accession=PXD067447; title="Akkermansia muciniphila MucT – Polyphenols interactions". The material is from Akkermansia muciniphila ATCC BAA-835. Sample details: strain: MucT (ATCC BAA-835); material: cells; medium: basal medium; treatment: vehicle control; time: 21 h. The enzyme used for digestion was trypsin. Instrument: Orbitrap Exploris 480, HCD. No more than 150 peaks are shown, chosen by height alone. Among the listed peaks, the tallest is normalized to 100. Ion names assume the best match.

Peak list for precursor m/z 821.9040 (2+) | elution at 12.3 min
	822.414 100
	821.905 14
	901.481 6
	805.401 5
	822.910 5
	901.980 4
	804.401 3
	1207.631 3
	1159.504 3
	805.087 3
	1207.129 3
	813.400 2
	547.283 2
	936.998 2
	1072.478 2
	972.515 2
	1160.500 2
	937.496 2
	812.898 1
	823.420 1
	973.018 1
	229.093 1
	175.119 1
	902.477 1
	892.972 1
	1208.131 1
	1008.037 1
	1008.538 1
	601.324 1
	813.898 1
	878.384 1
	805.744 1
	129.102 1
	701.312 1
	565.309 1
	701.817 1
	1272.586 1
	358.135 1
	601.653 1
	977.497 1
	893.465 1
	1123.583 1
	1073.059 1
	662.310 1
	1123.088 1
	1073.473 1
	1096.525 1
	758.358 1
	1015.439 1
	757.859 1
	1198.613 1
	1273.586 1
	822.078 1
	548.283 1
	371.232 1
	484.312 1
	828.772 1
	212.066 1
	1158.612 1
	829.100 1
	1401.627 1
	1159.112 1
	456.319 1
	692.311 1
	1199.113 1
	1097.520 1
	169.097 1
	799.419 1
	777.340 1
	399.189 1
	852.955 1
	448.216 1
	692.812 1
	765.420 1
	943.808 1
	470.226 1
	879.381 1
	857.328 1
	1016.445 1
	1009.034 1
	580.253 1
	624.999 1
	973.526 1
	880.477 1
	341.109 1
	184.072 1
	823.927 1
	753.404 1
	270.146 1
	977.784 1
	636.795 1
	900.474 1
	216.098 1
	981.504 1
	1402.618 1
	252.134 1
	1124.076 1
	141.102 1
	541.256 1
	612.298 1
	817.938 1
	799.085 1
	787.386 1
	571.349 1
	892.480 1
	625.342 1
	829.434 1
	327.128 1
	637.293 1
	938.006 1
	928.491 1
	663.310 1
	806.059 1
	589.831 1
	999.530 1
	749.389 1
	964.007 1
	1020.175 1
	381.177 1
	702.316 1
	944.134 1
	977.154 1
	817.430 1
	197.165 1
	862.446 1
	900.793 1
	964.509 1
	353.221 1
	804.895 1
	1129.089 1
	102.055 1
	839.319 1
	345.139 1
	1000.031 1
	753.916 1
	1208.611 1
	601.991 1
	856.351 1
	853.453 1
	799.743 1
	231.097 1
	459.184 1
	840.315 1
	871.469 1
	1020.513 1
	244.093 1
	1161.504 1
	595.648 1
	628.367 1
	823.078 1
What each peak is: 175.119 = y1; 448.216 = y4; 547.283 = y5; 662.310 = y6; 777.340 = y7; 878.384 = y8; 1015.439 = y9; 1072.478 = y10; 1159.504 = y11; 580.253 = y11++; 1272.586 = y12; 636.795 = y12++; 1401.627 = y13; 701.312 = y13++; 757.859 = y14++; 371.232 = b3; 484.312 = b4; 571.349 = b5; 628.367 = b6; 765.420 = b7; 981.504 = b9; 1096.525 = b10; 692.311 = y13-H2O++; 353.221 = b3-H2O; 456.319 = a4; 812.898 = p-H2O++; 813.400 = p-NH3++; 821.905 = p++; 102.055 = immonium E; 548.283 = y5 isotope; 637.293 = y12++ isotope; 663.310 = y6 isotope; 692.812 = y13-H2O++ isotope; 701.817 = y13++ isotope; 702.316 = y13++ 2nd isotope; 758.358 = y14++ isotope; 813.898 = p-NH3++ isotope; 879.381 = y8 isotope; 1016.445 = y9 isotope; 1073.473 = y10 isotope; 1097.520 = b10 isotope; 1160.500 = y11 isotope; 1161.504 = y11 2nd isotope; 1273.586 = y12 isotope
ID: KLEISGHTDDVGSER
Certainty: 0.99
Precursor mass error: -1.4 ppm
Cleavages seen: 12 of 14
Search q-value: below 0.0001